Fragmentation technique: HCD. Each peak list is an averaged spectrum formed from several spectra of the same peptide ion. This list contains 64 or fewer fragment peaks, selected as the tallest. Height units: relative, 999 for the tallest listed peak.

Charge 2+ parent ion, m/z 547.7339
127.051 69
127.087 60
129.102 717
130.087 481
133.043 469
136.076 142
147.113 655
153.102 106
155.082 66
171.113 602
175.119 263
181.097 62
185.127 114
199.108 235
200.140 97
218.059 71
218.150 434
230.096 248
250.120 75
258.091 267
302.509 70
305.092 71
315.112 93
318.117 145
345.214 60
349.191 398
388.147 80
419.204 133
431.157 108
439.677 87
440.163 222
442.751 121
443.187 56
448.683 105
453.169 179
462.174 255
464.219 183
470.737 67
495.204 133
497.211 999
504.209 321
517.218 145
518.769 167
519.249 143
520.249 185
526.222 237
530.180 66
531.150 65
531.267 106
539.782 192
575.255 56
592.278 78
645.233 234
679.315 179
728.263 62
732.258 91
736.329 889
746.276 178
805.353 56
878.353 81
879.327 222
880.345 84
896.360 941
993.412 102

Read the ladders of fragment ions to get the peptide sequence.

A neutral mass of 1093.453 Da follows from the precursor at m/z 547.7339 with charge 2+.

Start at 19.018 (water plus a proton) and follow the y series from the C-terminus:
y1 147.113: +128.095 = K
y2 218.150: +71.037 = A
y3 349.191: +131.041 = M
y4 464.219: +115.028 = D
y5 592.278: +128.059 = Q
y7 736.329: +144.051 = a gap that could be G + S
y? 896.360: +160.031 = a gap that could be C + G
y? 993.412: +97.052 = P
What is left from the last y ion to MH+: 101.05 = T

Here is the b series, read from the N-terminus and starting from a proton (1.007):
b2 199.108: +198.101 = a gap that could be P + T
b? 746.276: +547.168 = a stretch of undetermined residues
Remaining mass between the last b ion and MH+ - H2O: 330.17 = a stretch of undetermined residues

So far the sequence reads TP<160.031><144.051>QDMAK, with masses in place of the unread parts.

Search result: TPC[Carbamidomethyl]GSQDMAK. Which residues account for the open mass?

160.031 Da is C[Carbamidomethyl], whose residues add up to 160.031.
144.051 Da is GS, whose residues add up to 144.053.
Calculated mass 1093.453 Da; observed 1093.453 Da.

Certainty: high
Fragment ions: y_1 (147.113), y_2 (218.150), y_3 (349.191), y_4 (464.219), y_5 (592.278), y_7 (736.329), y_8 (896.360), y_8++ (448.683), y_9 (993.412), y_9++ (497.211), b_2 (199.108), b_7 (746.276), y_1-H2O (129.102), y_1-NH3 (130.087), y_2-H2O (200.140), y_5-NH3 (575.255), y_8-H2O (878.353), y_8-NH3 (879.327), y_8-H2O++ (439.677), b_2-H2O (181.097), b_7-H2O (728.263), a_2 (171.113), int(C[Carbamidomethyl]G) (218.059), int(PC[Carbamidomethyl]-CO) (230.096), int(PC[Carbamidomethyl]) (258.091), int(C[Carbamidomethyl]GS) (305.092), int(PC[Carbamidomethyl]G) (315.112), int(DMA) (318.117), int(GSQD) (388.147), int(PC[Carbamidomethyl]GSQD) (645.233), imm(C(cam)) (133.043)